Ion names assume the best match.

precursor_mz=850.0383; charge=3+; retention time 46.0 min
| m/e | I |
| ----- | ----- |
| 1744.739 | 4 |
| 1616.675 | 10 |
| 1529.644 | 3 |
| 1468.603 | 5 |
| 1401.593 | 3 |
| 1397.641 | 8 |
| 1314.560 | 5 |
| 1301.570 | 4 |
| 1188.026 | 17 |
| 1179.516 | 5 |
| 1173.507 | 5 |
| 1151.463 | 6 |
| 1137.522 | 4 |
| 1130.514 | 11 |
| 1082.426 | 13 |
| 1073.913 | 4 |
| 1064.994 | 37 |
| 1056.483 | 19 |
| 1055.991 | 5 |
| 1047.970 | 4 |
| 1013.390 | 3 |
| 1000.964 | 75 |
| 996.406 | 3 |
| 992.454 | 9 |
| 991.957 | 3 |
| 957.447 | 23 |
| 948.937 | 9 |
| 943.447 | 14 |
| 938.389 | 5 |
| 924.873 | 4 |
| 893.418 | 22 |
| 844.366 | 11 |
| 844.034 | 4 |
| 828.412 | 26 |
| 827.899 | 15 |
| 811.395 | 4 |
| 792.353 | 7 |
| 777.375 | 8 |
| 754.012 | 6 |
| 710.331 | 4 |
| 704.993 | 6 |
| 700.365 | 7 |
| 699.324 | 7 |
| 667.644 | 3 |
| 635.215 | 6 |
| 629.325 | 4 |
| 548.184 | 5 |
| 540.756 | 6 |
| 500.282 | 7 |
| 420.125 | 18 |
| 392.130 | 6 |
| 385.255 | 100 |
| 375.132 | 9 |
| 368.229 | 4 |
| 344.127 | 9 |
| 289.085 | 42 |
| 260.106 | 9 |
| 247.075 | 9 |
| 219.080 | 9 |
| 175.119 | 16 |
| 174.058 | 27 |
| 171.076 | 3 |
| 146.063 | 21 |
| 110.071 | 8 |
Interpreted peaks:
y1 +R 175.119
y3 +PI 385.255
y4 +D 500.282
y5 +E 629.325
y6 +A 700.365
y7 +Q 828.412
y8 +D 943.447
y9 2+ +H 540.756
y10 +G 1137.522
y12 +PY 1397.641
y12 2+ 699.324
y13 2+ +R 777.375
y14 2+ +T 827.899
y15 2+ +M 893.418
y16 2+ +Q 957.447
y17 2+ +S 1000.964
y18 2+ +Q 1064.994
y18 3+ 710.331
y19 2+ +M 1130.514
y19 3+ 754.012
y20 2+ +D 1188.026
y20 3+ 792.353
b1 +[Acetyl]-M 174.058
b2 +D 289.085
b3 +M 420.125
b4 +Q 548.184
b5 +S 635.215
b9 1151.463
b12 +PYG 1468.603
b15 2+ +HDQ 924.873
b18 2+ +AED 1082.426
y3-NH3 368.229
y7-NH3 811.395
y16-NH3 2+ 948.937
y17-H2O 2+ 991.957
y17-NH3 2+ 992.454
y18-H2O 2+ 1055.991
y18-NH3 2+ 1056.483
y20-NH3 2+ 1179.516
b18-NH3 2+ 1073.913
a1 146.063
a3 392.130
p-H2O 3+ 844.034
p-NH3 3+ 844.366
int DM-CO 219.080
int DM 247.075
int MQ 260.106
int DMQ 375.132
immonium H 110.071
Rank 1: [Acetyl]-MDMQSQMTRPYGHDQAEDPIR
Conf.: 0.99
Mods: acetylation on the N-terminus
Chemical formula: C104H162N32O37S3
Matched intensity: 91%
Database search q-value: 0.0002
Precursor neutral mass: 2547.093 Da
Residues whose order the peaks leave open: P10-Y11, P19-I20

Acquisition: Experimental condition: organism: Brassica napus; material: rapeseed protein isolate; extract: alkaline extraction, acid precipitation, soluble at pH 7.2, ultrafiltration 3 kDa. Digest: trypsin. Note that the data were acquired on Orbitrap Exploris 480 with HCD fragmentation.